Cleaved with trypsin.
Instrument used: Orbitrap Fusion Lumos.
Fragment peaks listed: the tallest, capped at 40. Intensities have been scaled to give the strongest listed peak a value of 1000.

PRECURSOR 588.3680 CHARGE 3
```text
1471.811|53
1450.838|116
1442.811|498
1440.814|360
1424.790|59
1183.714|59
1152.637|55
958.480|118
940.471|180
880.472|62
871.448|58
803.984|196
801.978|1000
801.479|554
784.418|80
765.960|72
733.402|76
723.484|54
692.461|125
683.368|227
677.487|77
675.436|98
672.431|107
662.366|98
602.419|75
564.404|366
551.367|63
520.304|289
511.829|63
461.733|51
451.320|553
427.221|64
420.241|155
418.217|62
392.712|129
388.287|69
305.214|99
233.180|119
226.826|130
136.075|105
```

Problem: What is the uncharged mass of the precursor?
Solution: Result 1762.082 Da; calc: (m/z − 1.00728) × 3.

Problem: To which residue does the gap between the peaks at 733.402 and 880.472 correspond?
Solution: With a residue mass of 147.068, phenylalanine (F) matches the gap of 147.070.

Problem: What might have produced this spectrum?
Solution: [+304.2071]-DIEAFK[+304.2071]K[+304.2071] (prob. 0.99)

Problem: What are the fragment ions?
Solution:
* 305.214 = intact tag
* 420.241 = b1
* 451.320 = y1
* 551.367 = y4^2
* 662.366 = b3
* 672.431 = y6^2
* 733.402 = b4
* 880.472 = b5
Likely co-fragmented peptide: [+304.2071]-SQYTSSLQLK[+304.2071] [z=3] - b2 520.304, y2 564.404, b3 683.368, y3 692.461, b4 784.418, b5 871.448, b6 958.480